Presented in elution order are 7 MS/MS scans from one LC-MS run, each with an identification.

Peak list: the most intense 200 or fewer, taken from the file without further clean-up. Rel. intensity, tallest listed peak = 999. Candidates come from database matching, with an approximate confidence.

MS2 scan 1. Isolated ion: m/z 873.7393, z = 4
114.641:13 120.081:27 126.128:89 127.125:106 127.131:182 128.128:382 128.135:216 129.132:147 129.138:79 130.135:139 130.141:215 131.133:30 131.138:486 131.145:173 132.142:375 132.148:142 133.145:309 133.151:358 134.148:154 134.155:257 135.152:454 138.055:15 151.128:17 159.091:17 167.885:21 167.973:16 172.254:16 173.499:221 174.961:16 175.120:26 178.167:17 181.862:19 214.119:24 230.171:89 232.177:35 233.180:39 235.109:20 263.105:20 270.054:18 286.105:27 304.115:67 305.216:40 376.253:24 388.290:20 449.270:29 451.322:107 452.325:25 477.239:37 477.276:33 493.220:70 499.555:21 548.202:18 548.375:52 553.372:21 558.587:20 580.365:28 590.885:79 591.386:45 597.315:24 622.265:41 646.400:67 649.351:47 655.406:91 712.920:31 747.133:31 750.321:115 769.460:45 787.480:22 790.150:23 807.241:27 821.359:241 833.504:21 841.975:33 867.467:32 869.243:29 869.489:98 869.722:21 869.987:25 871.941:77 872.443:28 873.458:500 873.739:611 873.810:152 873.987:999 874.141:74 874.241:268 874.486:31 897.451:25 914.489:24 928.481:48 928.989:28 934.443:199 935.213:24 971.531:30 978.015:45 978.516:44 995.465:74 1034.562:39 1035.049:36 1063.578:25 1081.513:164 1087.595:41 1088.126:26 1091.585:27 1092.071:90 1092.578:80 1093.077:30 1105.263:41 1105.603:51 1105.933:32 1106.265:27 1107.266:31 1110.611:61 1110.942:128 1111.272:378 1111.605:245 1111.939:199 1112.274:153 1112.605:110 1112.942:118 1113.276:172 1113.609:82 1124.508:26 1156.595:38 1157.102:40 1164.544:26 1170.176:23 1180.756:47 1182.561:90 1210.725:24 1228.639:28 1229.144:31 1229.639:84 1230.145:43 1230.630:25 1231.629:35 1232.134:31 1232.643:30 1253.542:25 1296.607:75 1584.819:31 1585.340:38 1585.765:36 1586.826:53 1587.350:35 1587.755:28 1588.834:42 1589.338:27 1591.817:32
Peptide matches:
  (tmtpro)-GSAEGSSDEEGK(tmtpro)LVIDEPAK(tmtpro)EK(tmtpro), 0.99
Mods: a TMTpro tag on the N-terminus, a TMTpro tag on K12, a TMTpro tag on K20 and a TMTpro tag on K22; Elemental formula: C126[13C]28H255N29[15N]8O52; Taxon: Mus musculus; Order not fixed by the main ion series: G1-S2, A3-E4, G5-D8, G11-K12, P18-K20
Peak labels: 126.128 reporter, 127.125 reporter, 127.131 reporter, 128.128 reporter, 128.135 reporter, 129.132 reporter, 129.138 reporter, 130.135 reporter, 130.141 reporter, 131.133 reporter, 131.138 reporter, 131.145 reporter, 132.142 reporter, 132.148 reporter, 133.145 reporter, 133.151 reporter, 134.148 reporter, 134.155 reporter, 135.152 reporter, 305.216 intact tag, 449.270 b2, 451.322 y1, 452.325 y1 isotope, 580.365 y2, 590.885 y5++, 591.386 y5++ isotope, 646.400 y6-H2O++, 649.351 b4, 655.406 y6++, 712.920 y7++, 747.133 y12+++, 769.460 y8++, 790.150 y13+++, 869.243 p-H2O++++, 869.489 p-NH3++++, 871.941 b12++, 872.443 b12++ isotope, 873.739 p++++, 873.987 p++++ isotope, 874.241 p++++ 2nd isotope, 874.486 p++++ 3rd isotope, 928.481 b13++, 928.989 b13++ isotope, 971.531 b20+++, 978.015 b14++, 978.516 b14++ isotope, 995.465 b8, 1034.562 b15++, 1092.071 b16++, 1092.578 b16++ isotope, 1093.077 b16++ 2nd isotope, 1124.508 b9, 1156.595 b17++, 1157.102 b17++ isotope, 1180.756 y5, 1231.629 b19-H2O++, 1232.134 b19-H2O++ isotope, 1232.643 b19-H2O++ 2nd isotope, 1253.542 b10

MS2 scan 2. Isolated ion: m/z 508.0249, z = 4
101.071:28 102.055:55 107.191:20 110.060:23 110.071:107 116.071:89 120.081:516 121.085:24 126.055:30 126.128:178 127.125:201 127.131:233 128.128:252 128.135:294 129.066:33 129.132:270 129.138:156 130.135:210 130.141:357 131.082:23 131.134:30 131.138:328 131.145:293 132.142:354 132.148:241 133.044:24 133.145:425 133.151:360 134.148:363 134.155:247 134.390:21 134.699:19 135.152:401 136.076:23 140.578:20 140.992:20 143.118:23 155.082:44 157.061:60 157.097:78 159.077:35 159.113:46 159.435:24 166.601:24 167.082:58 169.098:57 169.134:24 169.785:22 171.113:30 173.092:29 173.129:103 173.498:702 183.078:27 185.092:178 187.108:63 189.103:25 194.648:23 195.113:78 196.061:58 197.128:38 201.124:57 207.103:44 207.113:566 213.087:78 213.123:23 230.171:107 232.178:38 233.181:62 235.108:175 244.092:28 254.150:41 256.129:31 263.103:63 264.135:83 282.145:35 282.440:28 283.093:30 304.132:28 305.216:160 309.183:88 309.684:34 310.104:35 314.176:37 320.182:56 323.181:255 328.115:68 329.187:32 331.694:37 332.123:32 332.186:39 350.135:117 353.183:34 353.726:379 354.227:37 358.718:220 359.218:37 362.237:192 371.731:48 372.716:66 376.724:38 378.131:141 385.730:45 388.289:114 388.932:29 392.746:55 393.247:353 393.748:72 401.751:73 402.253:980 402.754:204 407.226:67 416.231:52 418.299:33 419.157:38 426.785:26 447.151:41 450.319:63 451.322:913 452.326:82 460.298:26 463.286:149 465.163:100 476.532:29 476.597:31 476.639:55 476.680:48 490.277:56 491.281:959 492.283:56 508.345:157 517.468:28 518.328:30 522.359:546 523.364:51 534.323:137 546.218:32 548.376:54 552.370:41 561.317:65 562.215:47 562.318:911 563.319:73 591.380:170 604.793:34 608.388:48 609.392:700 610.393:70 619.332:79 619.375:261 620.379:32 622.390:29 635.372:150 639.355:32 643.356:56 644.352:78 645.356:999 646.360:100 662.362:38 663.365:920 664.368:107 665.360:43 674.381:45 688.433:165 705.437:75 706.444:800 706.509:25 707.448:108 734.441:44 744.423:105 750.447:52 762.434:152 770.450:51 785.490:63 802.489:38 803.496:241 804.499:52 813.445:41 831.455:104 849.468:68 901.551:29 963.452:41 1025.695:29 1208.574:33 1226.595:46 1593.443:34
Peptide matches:
  (tmtpro)-GEATVSFDDPPSAK(tmtpro), 0.99
Mods: a TMTpro tag on the N-terminus and a TMTpro tag on K14; Elemental formula: C77[13C]14H143N17[15N]4O30; Order not fixed by the main ion series: F7-D9
Peak labels: 102.055 imm(E), 120.081 imm(F), 121.085 imm(F) isotope, 126.128 reporter, 127.125 reporter, 127.131 reporter, 128.128 reporter, 128.135 reporter, 129.132 reporter, 129.138 reporter, 130.135 reporter, 130.141 reporter, 131.082 internal SA-CO, 131.134 reporter, 131.138 reporter, 131.145 reporter, 132.142 reporter, 132.148 reporter, 133.145 reporter, 133.151 reporter, 134.148 reporter, 134.155 reporter, 135.152 reporter, 155.082 internal AT-H2O, 157.097 internal PS-CO, 159.077 internal SA, 159.113 internal VS-CO, 167.082 internal PS-H2O, 169.098 internal VS-H2O, 173.092 internal AT, 173.129 internal TV-CO, 185.092 internal PS, 187.108 internal VS, 195.113 internal PP, 201.124 internal TV, 207.113 internal SF-CO, 213.087 internal DP, 235.108 internal SF, 256.129 internal PSA, 263.103 internal FD, 264.135 internal PPS-H2O, 282.145 internal PPS, 305.216 intact tag, 328.115 internal DDP, 332.123 internal SFD-H2O, 350.135 internal SFD, 353.183 internal PPSA, 353.726 y4++, 354.227 y4++ isotope, 362.237 b1, 378.131 internal FDD, 393.247 y5-H2O++, 393.748 y5-H2O++ isotope, 402.253 y5++, 402.754 y5++ isotope, 451.322 y1, 452.326 y1 isotope, 463.286 a2, 465.163 internal SFDD, 491.281 b2, 492.283 b2 isotope, 522.359 y2, 523.364 y2 isotope, 534.323 a3, 562.318 b3, 563.319 b3 isotope, 591.380 y3-H2O, 609.392 y3, 610.393 y3 isotope, 635.372 a4, 645.356 b4-H2O, 646.360 b4-H2O isotope, 663.365 b4, 664.368 b4 isotope, 688.433 y4-H2O, 706.444 y4, 707.448 y4 isotope, 734.441 a5, 744.423 b5-H2O, 762.434 b5, 785.490 y5-H2O, 803.496 y5, 804.499 y5 isotope, 831.455 b6-H2O, 849.468 b6, 1208.574 b9-H2O, 1226.595 b9

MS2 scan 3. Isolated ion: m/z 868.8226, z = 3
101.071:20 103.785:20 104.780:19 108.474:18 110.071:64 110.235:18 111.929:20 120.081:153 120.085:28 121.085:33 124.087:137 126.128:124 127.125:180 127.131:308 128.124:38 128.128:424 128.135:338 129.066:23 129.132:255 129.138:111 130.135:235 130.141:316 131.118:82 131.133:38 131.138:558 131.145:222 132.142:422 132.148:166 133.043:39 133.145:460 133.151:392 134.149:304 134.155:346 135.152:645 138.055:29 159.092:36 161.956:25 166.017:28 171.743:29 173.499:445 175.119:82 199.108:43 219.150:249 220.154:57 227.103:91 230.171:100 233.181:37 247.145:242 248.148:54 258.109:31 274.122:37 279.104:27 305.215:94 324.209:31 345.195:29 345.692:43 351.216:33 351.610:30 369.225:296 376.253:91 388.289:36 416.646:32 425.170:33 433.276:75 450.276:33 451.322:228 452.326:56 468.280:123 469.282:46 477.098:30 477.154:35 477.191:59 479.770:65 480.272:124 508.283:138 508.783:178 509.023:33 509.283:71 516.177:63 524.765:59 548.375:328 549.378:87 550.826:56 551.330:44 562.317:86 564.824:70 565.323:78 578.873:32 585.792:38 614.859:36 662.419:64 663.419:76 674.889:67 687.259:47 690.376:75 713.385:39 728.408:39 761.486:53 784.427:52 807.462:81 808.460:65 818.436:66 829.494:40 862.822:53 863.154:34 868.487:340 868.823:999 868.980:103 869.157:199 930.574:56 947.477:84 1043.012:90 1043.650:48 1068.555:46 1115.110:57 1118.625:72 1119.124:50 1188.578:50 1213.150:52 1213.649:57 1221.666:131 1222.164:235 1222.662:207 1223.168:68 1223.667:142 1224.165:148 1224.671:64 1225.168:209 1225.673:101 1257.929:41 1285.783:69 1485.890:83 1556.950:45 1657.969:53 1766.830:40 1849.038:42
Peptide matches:
  (tmtpro)-AGEQQETASLELLK(tmtpro)EPPR, 0.99
Mods: a TMTpro tag on the N-terminus and a TMTpro tag on K14; Elemental formula: C101[13C]14H192N26[15N]4O37; Taxon: Mus musculus; Order not fixed by the main ion series: S9-L10, K14-E15
Peak labels: 101.071 imm(Q), 126.128 reporter, 127.125 reporter, 127.131 reporter, 128.124 reporter, 128.128 reporter, 128.135 reporter, 129.132 reporter, 129.138 reporter, 130.135 reporter, 130.141 reporter, 131.133 reporter, 131.138 reporter, 131.145 reporter, 132.142 reporter, 132.148 reporter, 133.145 reporter, 133.151 reporter, 134.149 reporter, 134.155 reporter, 135.152 reporter, 175.119 y1, 305.215 intact tag, 351.216 y3-H2O, 369.225 y3, 376.253 b1, 433.276 b2, 562.317 b3, 578.873 y7++, 690.376 b4, 818.436 b5, 829.494 y12++, 862.822 p-H2O+++, 863.154 p-H2O+++ isotope, 868.823 p+++, 869.157 p+++ isotope, 930.574 y5, 947.477 b6, 1043.650 y6, 1115.110 y17++, 1118.625 b15++, 1119.124 b15++ isotope, 1188.578 b9-H2O, 1285.783 y8, 1485.890 y10, 1556.950 y11, 1657.969 y12

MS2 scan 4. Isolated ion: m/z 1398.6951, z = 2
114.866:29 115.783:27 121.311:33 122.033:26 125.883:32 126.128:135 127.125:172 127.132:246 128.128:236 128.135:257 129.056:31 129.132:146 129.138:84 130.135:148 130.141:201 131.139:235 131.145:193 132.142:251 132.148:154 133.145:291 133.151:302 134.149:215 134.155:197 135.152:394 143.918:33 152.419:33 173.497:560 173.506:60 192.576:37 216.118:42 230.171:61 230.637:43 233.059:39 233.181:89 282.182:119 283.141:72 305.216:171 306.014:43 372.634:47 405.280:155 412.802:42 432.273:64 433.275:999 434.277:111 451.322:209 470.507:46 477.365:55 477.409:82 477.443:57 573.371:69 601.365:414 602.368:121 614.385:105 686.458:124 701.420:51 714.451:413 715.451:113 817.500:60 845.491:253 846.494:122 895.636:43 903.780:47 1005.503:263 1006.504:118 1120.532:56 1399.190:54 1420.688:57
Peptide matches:
  (tmtpro)-QPAIMPGQSYGLEDGSC(cam)SYK(tmtpro), 0.90
Mods: a TMTpro tag on the N-terminus, carbamidomethylation on C17 and a TMTpro tag on K20; Elemental formula: C109[13C]14H192N26[15N]4O39S2; Taxon: Mus musculus; Order not fixed by the main ion series: P2-A3, P6-E13, G15-C17
Peak labels: 126.128 reporter, 127.125 reporter, 127.132 reporter, 128.128 reporter, 128.135 reporter, 129.132 reporter, 129.138 reporter, 130.135 reporter, 130.141 reporter, 131.139 reporter, 131.145 reporter, 132.142 reporter, 132.148 reporter, 133.145 reporter, 133.151 reporter, 134.149 reporter, 134.155 reporter, 135.152 reporter, 282.182 internal PAI, 283.141 internal PGQ, 305.216 intact tag, 405.280 a1, 433.275 b1, 434.277 b1 isotope, 451.322 y1, 573.371 a3, 601.365 b3, 602.368 b3 isotope, 614.385 y2, 686.458 a4, 701.420 y3, 714.451 b4, 715.451 b4 isotope, 817.500 a5, 845.491 b5, 846.494 b5 isotope, 1005.503 y6, 1006.504 y6 isotope, 1120.532 y7

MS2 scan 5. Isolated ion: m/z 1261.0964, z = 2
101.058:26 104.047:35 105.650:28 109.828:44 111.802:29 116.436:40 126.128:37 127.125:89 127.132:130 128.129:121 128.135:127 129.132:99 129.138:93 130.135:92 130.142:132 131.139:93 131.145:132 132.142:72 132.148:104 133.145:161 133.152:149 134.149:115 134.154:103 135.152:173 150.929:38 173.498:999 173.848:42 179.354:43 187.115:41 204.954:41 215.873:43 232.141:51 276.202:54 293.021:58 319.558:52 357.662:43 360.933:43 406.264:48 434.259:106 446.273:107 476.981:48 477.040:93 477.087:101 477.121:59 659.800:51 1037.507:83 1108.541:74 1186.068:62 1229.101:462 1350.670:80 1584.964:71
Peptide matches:
  (tmtpro)-EM(ox)EENFALEAANYQDTIGR, 0.90
Mods: a TMTpro tag on the N-terminus and oxidation on M2; Elemental formula: C101[13C]7H166N26[15N]2O39S; Taxon: Mus musculus; Order not fixed by the main ion series: M2-A7, L8-E9, A11-D15, T16-I17, G18-R19
Peak labels: 126.128 reporter, 127.125 reporter, 127.132 reporter, 128.129 reporter, 128.135 reporter, 129.132 reporter, 129.138 reporter, 130.135 reporter, 130.142 reporter, 131.139 reporter, 131.145 reporter, 132.142 reporter, 132.148 reporter, 133.145 reporter, 133.152 reporter, 134.149 reporter, 134.154 reporter, 135.152 reporter, 232.141 y2, 406.264 a1, 434.259 b1, 446.273 y4, 1037.507 y9, 1108.541 y10, 1229.101 p-CH4SO++, 1350.670 y12

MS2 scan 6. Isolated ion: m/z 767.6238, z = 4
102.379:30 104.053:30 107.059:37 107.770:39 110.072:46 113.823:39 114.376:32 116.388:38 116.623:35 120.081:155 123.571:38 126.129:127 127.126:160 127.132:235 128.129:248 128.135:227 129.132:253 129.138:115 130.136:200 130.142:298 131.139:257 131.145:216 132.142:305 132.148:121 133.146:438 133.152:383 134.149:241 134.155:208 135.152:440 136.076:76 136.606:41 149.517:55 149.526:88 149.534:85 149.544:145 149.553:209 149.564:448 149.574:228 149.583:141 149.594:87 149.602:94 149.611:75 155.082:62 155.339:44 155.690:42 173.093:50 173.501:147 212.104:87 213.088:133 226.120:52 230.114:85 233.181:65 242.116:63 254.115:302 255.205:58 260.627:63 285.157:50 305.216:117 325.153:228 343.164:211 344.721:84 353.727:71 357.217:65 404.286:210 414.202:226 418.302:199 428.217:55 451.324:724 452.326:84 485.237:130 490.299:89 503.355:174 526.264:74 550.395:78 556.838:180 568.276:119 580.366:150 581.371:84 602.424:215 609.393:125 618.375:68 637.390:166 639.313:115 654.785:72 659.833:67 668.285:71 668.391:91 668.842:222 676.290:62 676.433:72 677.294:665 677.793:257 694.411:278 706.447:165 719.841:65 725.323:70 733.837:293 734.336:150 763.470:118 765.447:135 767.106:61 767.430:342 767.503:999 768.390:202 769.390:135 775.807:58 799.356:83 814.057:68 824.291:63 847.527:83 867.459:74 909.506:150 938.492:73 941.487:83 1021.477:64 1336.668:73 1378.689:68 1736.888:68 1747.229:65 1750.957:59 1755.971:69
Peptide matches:
  (ac)-AASAAATAAASAATAASAASGSPGSGEGSAGGEK(tmtpro), 0.90
Mods: acetylation on the N-terminus and a TMTpro tag on K34; Elemental formula: C117[13C]7H204N36[15N]2O52; Taxon: Mus musculus; Order not fixed by the main ion series: A1-A4, T7-S22, P23-E27, G28-S29
Peak labels: 126.129 reporter, 127.126 reporter, 127.132 reporter, 128.129 reporter, 128.135 reporter, 129.132 reporter, 129.138 reporter, 130.136 reporter, 130.142 reporter, 131.139 reporter, 131.145 reporter, 132.142 reporter, 132.148 reporter, 133.146 reporter, 133.152 reporter, 134.149 reporter, 134.155 reporter, 135.152 reporter, 212.104 internal ASA-H2O, 230.114 internal ASA, 242.116 internal GSP, 254.115 b3-H2O, 305.216 intact tag, 325.153 b4-H2O, 343.164 b4, 414.202 b5, 451.324 y1, 452.326 y1 isotope, 485.237 b6, 568.276 b7-H2O, 580.366 y2, 581.371 y2 isotope, 637.390 y3, 639.313 b8-H2O, 659.833 y12-H2O++, 668.842 y12++, 694.411 y4, 765.447 y5, 909.506 y7, 1336.668 y12

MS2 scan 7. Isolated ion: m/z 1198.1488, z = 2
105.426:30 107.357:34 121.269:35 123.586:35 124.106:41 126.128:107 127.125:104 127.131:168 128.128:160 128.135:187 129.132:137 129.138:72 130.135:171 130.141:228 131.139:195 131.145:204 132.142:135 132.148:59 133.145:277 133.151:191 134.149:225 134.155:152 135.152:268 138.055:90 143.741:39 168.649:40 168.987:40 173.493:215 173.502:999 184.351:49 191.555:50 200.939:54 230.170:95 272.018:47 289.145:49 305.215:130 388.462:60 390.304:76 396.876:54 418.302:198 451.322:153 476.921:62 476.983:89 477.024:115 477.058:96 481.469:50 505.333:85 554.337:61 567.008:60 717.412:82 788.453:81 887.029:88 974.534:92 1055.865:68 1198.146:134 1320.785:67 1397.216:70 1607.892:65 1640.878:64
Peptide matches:
  (tmtpro)-ISPDAWQVC(cam)AEALAQK(tmtpro), 0.90
Mods: a TMTpro tag on the N-terminus, carbamidomethylation on C9 and a TMTpro tag on K16; Elemental formula: C94[13C]14H173N23[15N]4O31S; Taxon: Mus musculus; Order not fixed by the main ion series: P3-D4, Q7-Q15
Peak labels: 126.128 reporter, 127.125 reporter, 127.131 reporter, 128.128 reporter, 128.135 reporter, 129.132 reporter, 129.138 reporter, 130.135 reporter, 130.141 reporter, 131.139 reporter, 131.145 reporter, 132.142 reporter, 132.148 reporter, 133.145 reporter, 133.151 reporter, 134.149 reporter, 134.155 reporter, 135.152 reporter, 305.215 intact tag, 390.304 a1, 418.302 b1, 451.322 y1, 505.333 b2, 717.412 b4, 788.453 b5, 974.534 b6

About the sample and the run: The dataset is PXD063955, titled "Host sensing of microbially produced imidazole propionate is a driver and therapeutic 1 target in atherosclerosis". Sample source (organism): Mus musculus. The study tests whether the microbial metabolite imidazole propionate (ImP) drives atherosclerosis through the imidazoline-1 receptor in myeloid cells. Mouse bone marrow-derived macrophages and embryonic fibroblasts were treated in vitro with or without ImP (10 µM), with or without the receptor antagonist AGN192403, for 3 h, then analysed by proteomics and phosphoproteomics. Digestion protease: trypsin. The spectra come from Orbitrap Fusion, and fragmentation was by HCD.